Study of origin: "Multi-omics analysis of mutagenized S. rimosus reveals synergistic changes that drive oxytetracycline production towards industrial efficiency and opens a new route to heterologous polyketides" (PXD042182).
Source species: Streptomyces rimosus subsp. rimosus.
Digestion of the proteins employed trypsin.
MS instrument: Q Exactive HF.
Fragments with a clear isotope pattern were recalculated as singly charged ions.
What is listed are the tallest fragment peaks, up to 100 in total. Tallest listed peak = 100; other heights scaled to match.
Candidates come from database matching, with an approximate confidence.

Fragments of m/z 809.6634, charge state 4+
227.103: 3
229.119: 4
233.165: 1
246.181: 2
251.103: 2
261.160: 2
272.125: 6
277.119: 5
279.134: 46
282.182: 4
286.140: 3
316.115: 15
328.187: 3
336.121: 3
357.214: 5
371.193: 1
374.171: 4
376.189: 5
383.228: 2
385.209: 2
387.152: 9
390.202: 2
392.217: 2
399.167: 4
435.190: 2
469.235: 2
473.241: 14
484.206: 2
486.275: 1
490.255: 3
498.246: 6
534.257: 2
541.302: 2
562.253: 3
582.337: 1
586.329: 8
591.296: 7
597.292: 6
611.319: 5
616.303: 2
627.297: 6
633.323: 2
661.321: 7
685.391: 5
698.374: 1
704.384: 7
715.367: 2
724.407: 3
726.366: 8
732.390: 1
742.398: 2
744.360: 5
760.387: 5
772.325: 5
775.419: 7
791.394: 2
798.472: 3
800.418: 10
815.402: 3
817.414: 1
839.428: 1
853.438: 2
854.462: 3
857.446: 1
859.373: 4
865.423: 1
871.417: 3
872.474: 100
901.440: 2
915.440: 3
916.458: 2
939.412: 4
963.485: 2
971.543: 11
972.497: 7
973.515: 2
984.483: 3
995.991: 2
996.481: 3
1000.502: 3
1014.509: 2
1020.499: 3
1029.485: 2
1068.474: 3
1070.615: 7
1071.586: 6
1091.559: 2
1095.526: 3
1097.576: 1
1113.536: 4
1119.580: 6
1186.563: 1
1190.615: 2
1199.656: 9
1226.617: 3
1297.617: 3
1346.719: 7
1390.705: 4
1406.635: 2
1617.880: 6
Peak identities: 246.181 = y(2) +VK | 490.255 = y(4) +DE | 591.296 = y(5) +T | 704.384 = y(6) +L | 775.419 = y(7) +A | 872.474 = y(8) +P | 971.543 = y(9) +V | 486.275 = y(9)++ | 1070.615 = y(10) +V | 1199.656 = y(11) +E | 1346.719 = y(12) +F | 316.115 = b(3) +DAE | 387.152 = b(4) +A | 484.206 = b(5) +P | 597.292 = b(6) +I | 744.360 = b(7) +F | 859.373 = b(8) +D | 1186.563 = b(11) +LVD | 1406.635 = b(13) +YG | 357.214 = y(3)-H2O | 854.462 = y(8)-H2O | 857.446 = y(16)-NH3++ | 229.119 = int DL | 233.165 = int IF-CO | 261.160 = int IF | 272.125 = int AEA | 277.119 = int FE | 282.182 = int API | 286.140 = int GDL | 328.187 = int DLV | 336.121 = int DYG | 371.193 = int VVGD | 376.189 = int IFD | 383.228 = int PALT | 385.209 = int VGDL | 390.202 = int LFE | 435.190 = int VDYG | 473.241 = int PIFD | 586.329 = int PIFDL | 627.297 = int PALTDE | 685.391 = int PIFDLV
Sequences that fit:
1. DAEAPIFDLVDYGVVGDLFEVVPALTDEVK 0.99
Mods: none | Elemental formula: C149H227N31O49 | Calculated mass: 3234.6224 Da | Precursor mass error: +0.6 ppm | Intensity explained: 56% | Bonds covered: 18 of 29 | Source protein: Acryloyl-CoA reductase electron transfer subunit beta (acrA, A0ABY3ZAH2) | Measured neutral mass: 3234.624 Da | Residues the ladder does not order: D1-E3, L9-D11, Y12-G13, V14-L18, D27-E28, V29-K30